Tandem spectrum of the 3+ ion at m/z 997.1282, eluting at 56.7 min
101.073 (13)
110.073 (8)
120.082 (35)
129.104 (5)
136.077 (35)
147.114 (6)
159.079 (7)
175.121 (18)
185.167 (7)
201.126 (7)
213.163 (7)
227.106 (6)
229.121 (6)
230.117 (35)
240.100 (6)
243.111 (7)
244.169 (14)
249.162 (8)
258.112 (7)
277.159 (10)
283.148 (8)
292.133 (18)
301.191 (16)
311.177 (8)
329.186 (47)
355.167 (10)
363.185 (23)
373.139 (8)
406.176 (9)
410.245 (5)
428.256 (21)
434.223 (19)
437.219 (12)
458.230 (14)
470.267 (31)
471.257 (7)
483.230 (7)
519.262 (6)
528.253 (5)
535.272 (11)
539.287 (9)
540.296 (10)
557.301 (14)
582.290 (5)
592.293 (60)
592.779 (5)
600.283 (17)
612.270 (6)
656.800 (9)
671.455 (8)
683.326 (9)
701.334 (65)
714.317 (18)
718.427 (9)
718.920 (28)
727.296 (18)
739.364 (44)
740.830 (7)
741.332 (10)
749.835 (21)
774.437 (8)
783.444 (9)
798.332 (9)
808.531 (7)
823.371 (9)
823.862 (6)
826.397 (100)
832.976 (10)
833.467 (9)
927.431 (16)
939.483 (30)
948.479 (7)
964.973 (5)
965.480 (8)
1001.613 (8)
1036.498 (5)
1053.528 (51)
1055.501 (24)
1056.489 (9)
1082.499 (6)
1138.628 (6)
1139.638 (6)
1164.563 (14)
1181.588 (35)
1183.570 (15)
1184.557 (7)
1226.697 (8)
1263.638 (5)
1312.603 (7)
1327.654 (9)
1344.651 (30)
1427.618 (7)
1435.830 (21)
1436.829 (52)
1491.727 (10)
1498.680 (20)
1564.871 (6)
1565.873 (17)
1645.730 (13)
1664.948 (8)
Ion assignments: y1+ (175.121) | y3+ (363.185) | y4+ (434.223) | y5+ (535.272) | y6+ (592.293) | y7+ (739.364) | y8+ (826.397) | y9+ (939.483) | y10+ (1053.528) | y11+ (1181.588) | y12+ (1344.651) | y13+ (1491.727) | b2+ (229.121) | b4+ (437.219) | b5+ (600.283) | b6+ (701.334) | b8+ (927.431) | b9+ (1055.501) | b9++ (528.253) | b11+ (1312.603) | b11++ (656.800) | b12+ (1427.618) | b12++ (714.317) | b13++ (749.835) | b14+ (1645.730) | b14++ (823.371) | b18++ (1082.499) | y10-NH3+ (1036.498) | y11-NH3+ (1164.563) | y11-H2O++ (582.290) | b6-H2O+ (683.326) | b13-H2O++ (740.830) | a2+ (201.126) | int GT (159.079) | int PE (227.106) | int GTA (230.117) | int EQ-H2O (240.100) | int QN (243.111) | int EQ (258.112) | int YQ (292.133) | int PEQ (355.167) | int QED (373.139) | int YQN (406.176) | int YQNL (519.262) | int PEQQE (612.270) | int PEQQED (727.296) | Imm-Q (101.073) | Imm-H (110.073) | Imm-F (120.082) | Imm-Y (136.077) | b13-H2O++ 13C (741.332)
First choice: DLAHYTPEQQEDAFYQNLSFGTAGMR
Confidence: confident, 99%
Calculated monoisotopic mass: 2988.3348 Da; Intensity explained: 62%; Bond coverage: 20 of 25; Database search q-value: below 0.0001; Residues whose order the peaks leave open: D1-L2, A3-H4, P7-E8, Q10-E11, G24-M25

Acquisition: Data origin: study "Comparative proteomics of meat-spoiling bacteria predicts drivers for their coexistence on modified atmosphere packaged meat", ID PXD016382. Recorded for this sample: material: bacterial cells; medium: meat simulation medium; time: exponential growth phase. Digestion protease: trypsin. MS instrument: Q Exactive HF-X | fragmentation: HCD.